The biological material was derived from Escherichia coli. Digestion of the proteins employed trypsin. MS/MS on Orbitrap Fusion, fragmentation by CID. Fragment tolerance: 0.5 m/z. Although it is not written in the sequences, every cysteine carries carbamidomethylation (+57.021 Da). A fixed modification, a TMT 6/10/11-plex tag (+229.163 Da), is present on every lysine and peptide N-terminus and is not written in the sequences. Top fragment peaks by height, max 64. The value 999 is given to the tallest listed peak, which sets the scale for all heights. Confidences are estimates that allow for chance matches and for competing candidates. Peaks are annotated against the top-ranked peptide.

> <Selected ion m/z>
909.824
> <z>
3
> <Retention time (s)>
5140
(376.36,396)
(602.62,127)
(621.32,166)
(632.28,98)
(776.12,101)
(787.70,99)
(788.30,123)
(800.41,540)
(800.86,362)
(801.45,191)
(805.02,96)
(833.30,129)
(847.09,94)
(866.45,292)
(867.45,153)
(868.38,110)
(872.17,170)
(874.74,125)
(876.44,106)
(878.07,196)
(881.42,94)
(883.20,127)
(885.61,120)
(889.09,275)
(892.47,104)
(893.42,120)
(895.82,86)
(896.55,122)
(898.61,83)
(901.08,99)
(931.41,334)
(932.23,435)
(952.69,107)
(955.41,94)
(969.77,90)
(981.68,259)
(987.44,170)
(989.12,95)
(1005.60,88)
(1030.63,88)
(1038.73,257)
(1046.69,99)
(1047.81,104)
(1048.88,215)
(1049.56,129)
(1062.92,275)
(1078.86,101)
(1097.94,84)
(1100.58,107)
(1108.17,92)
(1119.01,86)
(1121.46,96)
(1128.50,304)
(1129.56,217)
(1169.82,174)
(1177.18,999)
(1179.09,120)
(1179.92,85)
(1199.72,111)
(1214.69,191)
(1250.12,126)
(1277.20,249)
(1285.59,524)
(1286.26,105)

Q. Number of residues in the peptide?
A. The peptide has 21 residues.

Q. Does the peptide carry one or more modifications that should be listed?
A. No reportable modification.

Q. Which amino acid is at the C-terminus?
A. Residue: lysine (K).

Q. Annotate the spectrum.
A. 376.36 y1 | 602.62 b10^2 | 632.28 b4 | 800.41 b14^2 | 866.45 y5 | 867.45 y5 M+1 | 931.41 b16^2 | 981.68 y6 | 1048.88 y17^2 | 1062.92 b18^2 | 1119.01 b19^2 | 1128.50 y7 | 1129.56 y7 M+1 | 1179.09 y19^2

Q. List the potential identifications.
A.
#1 AAMESGVATRPIADFDVYIDK | 99%

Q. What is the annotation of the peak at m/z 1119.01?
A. The identity of the m/z 1119.01 peak is b19^2: the first 19 residues (AAMESGVATRPIADFDVYI), charge 2+.